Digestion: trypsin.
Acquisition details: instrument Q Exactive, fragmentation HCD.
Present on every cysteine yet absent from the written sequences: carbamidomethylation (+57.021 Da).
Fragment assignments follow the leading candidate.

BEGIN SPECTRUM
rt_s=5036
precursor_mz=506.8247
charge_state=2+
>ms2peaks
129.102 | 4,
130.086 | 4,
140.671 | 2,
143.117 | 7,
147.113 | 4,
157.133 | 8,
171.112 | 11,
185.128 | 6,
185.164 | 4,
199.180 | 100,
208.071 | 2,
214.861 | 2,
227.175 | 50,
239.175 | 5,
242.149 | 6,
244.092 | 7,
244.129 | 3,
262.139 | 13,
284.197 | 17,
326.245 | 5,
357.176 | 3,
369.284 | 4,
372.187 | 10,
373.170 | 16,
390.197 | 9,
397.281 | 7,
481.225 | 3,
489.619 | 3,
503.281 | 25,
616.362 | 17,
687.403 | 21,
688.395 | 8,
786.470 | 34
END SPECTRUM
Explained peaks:
y1 +K 147.113
y2 +D 262.139
y3 +Q 390.197
y4 +I 503.281
y5 +I 616.362
y6 +A 687.403
y7 +V 786.470
b2 +LI 227.175
b3 +V 326.245
b4 +A 397.281
y1-H2O 129.102
y1-NH3 130.086
y2-H2O 244.129
y3-H2O 372.187
y3-NH3 373.170
a2 199.180
a4 369.284
internal-VA-CO 143.117
internal-AI-CO 157.133
internal-VA 171.112
internal-AI 185.128
internal-IQ 242.149
internal-QD 244.092
internal-IVA 284.197
internal-IQD 357.176
Shortlist: {"LIVAIIQDK": "very strong"}
Formula: C47H85N11O13
Monoisotopic mass: 1011.6328 Da
Intensity explained: 93%
Backbone bonds with an ion: 7 of 8
Precursor neutral mass: 1011.635 Da
Stretches of unproven order: none